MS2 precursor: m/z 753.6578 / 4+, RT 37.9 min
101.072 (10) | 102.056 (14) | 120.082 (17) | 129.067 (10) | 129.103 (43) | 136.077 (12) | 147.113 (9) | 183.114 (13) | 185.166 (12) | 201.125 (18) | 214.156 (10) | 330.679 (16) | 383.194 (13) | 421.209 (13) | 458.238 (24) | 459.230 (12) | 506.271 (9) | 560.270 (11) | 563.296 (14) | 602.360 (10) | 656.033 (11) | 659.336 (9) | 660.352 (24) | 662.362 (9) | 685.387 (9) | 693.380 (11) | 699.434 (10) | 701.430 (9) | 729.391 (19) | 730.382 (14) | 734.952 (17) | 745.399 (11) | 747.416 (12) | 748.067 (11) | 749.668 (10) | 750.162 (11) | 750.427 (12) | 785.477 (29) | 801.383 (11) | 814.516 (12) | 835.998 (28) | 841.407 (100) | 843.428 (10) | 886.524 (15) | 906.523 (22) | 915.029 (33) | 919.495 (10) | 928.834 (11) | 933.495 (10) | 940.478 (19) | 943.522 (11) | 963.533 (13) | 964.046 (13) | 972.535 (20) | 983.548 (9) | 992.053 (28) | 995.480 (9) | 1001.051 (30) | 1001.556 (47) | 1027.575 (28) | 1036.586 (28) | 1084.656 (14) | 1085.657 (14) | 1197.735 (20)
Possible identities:
1) [Glu->pyro-Glu]-EVATKTNDVAGDGTTTATVLAQAIVREGLK (confidence 0.70)
2) another sequence or form (confidence 0.30)
Neutral mass: 3010.602 Da
Annotation: [(101.07, "imm(Q)"), (102.06, "imm(E)"), (129.07, "int(AG)"), (129.10, "y1-18"), (147.11, "y1"), (183.11, "a2"), (201.13, "int(TV)"), (383.19, "b4"), (421.21, "b8(2+)"), (602.36, "y5"), (699.43, "y13(2+)"), (701.43, "y6"), (734.95, "y14(2+)"), (785.48, "y15(2+)"), (814.52, "y7"), (836.00, "y16(2+)"), (841.41, "b8"), (886.52, "y17(2+)"), (906.52, "y18-17(2+)"), (915.03, "y18(2+)"), (940.48, "b9"), (963.53, "y19-18(2+)"), (964.05, "y19-17(2+)"), (972.54, "y19(2+)"), (992.05, "y20-18(2+)"), (1001.05, "y20(2+)"), (1001.56, "y20(2+) 13C"), (1027.58, "y21-18(2+)"), (1036.59, "y21(2+)"), (1084.66, "y10"), (1085.66, "y10 13C"), (1197.74, "y11")]

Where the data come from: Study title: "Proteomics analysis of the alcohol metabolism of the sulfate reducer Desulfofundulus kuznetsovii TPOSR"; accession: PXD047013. The sample material stems from Desulfofundulus sp. TPOSR. Recorded for this sample: strain: TPOSR (DSM 110707); genome: GCF_011393055.1; material: cells; treatment: lactate (20 mM) as electron donor; time: mid-exponential phase. The enzyme used for digestion was trypsin. The measurements used Orbitrap Exploris 480 as the mass spectrometer and HCD for fragmentation.